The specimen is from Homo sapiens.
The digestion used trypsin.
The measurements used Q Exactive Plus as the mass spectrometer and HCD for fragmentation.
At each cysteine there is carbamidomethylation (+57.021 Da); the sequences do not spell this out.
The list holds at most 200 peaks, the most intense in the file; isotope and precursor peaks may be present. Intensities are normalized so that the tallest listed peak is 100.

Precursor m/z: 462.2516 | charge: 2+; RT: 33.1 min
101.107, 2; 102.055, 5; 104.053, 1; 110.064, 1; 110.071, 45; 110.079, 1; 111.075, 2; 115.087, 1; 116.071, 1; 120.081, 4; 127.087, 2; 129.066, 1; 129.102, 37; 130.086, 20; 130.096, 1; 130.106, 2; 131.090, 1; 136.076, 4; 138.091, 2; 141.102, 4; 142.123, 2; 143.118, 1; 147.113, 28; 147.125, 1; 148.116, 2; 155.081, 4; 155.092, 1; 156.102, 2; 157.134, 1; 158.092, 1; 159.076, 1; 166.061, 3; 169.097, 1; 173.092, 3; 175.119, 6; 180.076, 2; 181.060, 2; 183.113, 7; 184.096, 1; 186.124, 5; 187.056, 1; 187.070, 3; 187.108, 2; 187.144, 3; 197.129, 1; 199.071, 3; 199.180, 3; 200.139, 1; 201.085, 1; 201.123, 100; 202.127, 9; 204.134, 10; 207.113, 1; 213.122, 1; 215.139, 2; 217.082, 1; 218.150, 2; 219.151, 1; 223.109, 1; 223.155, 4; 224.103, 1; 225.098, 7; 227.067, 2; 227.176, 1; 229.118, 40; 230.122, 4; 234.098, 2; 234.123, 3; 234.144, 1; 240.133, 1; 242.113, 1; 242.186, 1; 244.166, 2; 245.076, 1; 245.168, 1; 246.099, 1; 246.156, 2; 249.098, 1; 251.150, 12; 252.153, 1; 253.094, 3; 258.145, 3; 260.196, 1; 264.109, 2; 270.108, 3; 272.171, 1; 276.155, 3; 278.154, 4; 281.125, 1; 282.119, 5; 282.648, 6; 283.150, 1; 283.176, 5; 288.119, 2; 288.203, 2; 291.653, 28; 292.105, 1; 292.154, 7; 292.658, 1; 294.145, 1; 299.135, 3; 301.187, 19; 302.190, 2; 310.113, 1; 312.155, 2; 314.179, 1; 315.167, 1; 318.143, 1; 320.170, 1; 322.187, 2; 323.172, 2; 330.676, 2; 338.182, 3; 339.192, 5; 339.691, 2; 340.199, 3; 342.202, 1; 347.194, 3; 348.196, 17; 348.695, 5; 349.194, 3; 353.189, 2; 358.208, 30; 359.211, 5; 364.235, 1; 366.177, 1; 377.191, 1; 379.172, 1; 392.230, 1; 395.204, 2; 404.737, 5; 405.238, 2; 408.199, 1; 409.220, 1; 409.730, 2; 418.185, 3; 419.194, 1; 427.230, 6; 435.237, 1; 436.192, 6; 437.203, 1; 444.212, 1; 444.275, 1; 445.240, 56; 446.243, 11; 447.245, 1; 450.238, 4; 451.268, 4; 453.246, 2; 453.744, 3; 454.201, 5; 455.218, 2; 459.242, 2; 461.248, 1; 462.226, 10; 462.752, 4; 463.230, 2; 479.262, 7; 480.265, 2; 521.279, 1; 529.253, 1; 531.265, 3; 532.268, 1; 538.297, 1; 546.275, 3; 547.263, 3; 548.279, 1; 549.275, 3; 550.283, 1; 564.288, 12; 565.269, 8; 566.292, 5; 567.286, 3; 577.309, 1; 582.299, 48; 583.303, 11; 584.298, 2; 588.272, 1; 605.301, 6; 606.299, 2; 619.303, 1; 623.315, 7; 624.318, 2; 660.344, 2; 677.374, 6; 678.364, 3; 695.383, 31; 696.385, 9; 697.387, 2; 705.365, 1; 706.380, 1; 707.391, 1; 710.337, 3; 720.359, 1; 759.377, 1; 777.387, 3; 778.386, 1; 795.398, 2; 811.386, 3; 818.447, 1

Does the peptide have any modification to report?
No reportable modification.

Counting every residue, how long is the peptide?
Peptide length = 9 residues.

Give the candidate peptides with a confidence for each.
DLLHSGPGK - firm

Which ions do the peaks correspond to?
| m/z | ion |
|---|---|
| 147.113 | y1 |
| 204.134 | y2 |
| 301.187 | y3 |
| 358.208 | y4 |
| 445.240 | y5 |
| 582.299 | y6 |
| 291.653 | y6^2 |
| 695.383 | y7 |
| 348.196 | y7^2 |
| 404.737 | y8^2 |
| 229.118 | b2 |
| 342.202 | b3 |
| 479.262 | b4 |
| 240.133 | b4^2 |
| 566.292 | b5 |
| 623.315 | b6 |
| 720.359 | b7 |
| 777.387 | b8 |
| 129.102 | y1-H2O |
| 130.086 | y1-NH3 |
| 186.124 | y2-H2O |
| 187.108 | y2-NH3 |
| 283.176 | y3-H2O |
| 340.199 | y4-H2O |
| 427.230 | y5-H2O |
| 564.288 | y6-H2O |
| 565.269 | y6-NH3 |
| 282.648 | y6-H2O^2 |
| 677.374 | y7-H2O |
| 339.192 | y7-H2O^2 |
| 548.279 | b5-H2O |
| 605.301 | b6-H2O |
| 759.377 | b8-H2O |
| 201.123 | a2 |
| 451.268 | a4 |
| 538.297 | a5 |
| 453.246 | p-H2O^2 |
| 127.087 | internal GP-CO |
| 155.081 | internal GP |
| 199.180 | internal LL-CO |
| 223.155 | internal LH-CO |
| 224.103 | internal SGP-H2O |
| 225.098 | internal HS |
| 227.176 | internal LL |
| 242.113 | internal SGP |
| 251.150 | internal LH |
| 264.109 | internal HSG-H2O |
| 282.119 | internal HSG |
| 299.135 | internal SGPG |
| 320.170 | internal LHS-H2O |
| 338.182 | internal LHS |
| 364.235 | internal LLH |
| 379.172 | internal HSGP |
| 395.204 | internal LHSG |
| 101.107 | imm. K |
| 110.071 | imm. H |
| 111.075 | imm. H iso1 |
| 130.106 | y1-H2O iso1 |
| 131.090 | y1-NH3 iso1 |
| 148.116 | y1 iso1 |
| 202.127 | a2 iso1 |
| 230.122 | b2 iso1 |
| 252.153 | internal LH iso1 |
| 283.150 | y6-H2O^2 iso1 |
| 292.154 | y6^2 iso1 |
| 292.658 | y6^2 iso2 |
| 302.190 | y3 iso1 |
| 339.691 | y7-H2O^2 iso1 |
| 348.695 | y7^2 iso1 |
| 349.194 | y7^2 iso2 |
| 359.211 | y4 iso1 |
| 405.238 | y8^2 iso1 |
| 446.243 | y5 iso1 |
| 447.245 | y5 iso2 |
| 480.265 | b4 iso1 |
| 583.303 | y6 iso1 |
| 606.299 | b6-H2O iso1 |
| 624.318 | b6 iso1 |
| 696.385 | y7 iso1 |
| 697.387 | y7 iso2 |
| 778.386 | b8 iso1 |

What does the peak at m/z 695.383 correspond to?
It is y7 at m/z 695.383: the last 7 residues (LHSGPGK), charge 1+.

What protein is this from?
Lysine-specific demethylase 3B (KDM3B, Q7LBC6), residues 1295 to 1303.

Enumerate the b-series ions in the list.
b2, b3, b4, b5, b6, b7 and b8.